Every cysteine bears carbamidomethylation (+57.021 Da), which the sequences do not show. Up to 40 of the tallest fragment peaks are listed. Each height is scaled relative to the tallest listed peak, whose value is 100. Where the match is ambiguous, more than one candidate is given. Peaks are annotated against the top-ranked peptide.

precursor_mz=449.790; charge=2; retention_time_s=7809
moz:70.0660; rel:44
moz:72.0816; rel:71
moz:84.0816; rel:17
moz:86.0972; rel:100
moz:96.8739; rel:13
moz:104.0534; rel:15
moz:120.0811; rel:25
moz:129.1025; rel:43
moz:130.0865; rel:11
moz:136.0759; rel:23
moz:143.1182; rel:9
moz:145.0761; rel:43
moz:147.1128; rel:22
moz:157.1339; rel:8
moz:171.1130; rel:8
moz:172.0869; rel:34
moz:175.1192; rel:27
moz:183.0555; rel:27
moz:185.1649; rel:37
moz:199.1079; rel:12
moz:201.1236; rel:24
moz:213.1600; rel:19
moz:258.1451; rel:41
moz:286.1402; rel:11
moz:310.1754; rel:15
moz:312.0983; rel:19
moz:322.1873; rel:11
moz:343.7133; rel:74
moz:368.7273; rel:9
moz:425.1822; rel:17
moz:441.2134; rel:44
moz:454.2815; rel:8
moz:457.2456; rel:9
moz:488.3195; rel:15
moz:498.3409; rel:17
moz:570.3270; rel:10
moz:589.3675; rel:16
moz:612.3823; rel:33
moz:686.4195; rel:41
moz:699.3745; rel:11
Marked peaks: 175.12 y(1), 488.32 y(4), 589.37 y(5), 686.42 y(6), 343.71 y(6)++, 213.16 b(2), 185.16 a(2), 171.11 int(PT-CO), 199.11 int(PT), 201.12 int(LS), 70.07 immonium P, 72.08 immonium V, 86.10 immonium L/I
Putative peptide: VLPTILSR
Match probability: 95%
Not ruled out: none close
PTMs: none | Formula: C41H75N11O11 | Calculated monoisotopic mass: 897.5648 Da | Explained intensity: 47% | Backbone bonds with an ion: 4 of 7 | Precursor neutral mass: 897.565 Da | Residues the ladder does not order: V1-L2, I5-S7

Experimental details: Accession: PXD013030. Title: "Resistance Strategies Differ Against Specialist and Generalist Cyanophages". Sample details: organism: Synechococcus; treatment: cyanophage infection. Digestion protease: trypsin. The spectra come from Q Exactive, and fragmentation was by HCD.